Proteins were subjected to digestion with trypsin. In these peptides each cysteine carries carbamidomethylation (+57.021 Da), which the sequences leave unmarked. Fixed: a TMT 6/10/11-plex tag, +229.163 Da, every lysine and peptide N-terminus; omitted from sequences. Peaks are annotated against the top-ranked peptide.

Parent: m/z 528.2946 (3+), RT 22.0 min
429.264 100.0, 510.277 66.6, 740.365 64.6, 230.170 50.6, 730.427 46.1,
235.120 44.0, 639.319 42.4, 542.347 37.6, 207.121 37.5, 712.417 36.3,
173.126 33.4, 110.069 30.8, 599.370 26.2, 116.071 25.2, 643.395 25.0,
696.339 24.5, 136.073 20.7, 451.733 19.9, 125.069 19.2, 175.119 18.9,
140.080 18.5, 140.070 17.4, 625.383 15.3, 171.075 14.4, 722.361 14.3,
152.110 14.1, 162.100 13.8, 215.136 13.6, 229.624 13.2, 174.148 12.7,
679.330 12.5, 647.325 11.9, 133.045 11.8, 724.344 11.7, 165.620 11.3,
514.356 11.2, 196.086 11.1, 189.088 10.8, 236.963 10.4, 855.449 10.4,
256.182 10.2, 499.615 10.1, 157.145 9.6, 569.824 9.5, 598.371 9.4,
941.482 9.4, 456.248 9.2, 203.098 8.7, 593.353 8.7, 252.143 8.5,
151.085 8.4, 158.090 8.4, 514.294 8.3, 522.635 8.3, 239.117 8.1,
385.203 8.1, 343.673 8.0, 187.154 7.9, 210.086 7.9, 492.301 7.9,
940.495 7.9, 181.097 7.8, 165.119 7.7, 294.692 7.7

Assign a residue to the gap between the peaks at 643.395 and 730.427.
Spacing 87.032 -> serine (S), residue mass 87.032.

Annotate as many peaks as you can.
429.264 b_2; 510.277 y_4; 740.365 y_6; 230.170 cleaved tag; 730.427 b_5; 235.120 internal PH; 639.319 y_5; 542.347 b_3; 712.417 b_5-H2O; 110.069 imm(H); 643.395 b_4; 175.119 y_1; 625.383 b_4-H2O; 171.075 internal TS-H2O; 722.361 y_6-H2O; 514.356 a_3; 189.088 internal TS; 158.090 y_1-NH3

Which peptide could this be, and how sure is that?
QALTSITEPHTR (99%)

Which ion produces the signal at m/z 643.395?
The peak at m/z 643.395 is the ion b_4, which here means the first 4 residues (QALT), charge 1+.

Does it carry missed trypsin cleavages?
No, none.

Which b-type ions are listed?
b2, b3, b4 and b5.

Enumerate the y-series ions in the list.
y1, y4, y5 and y6.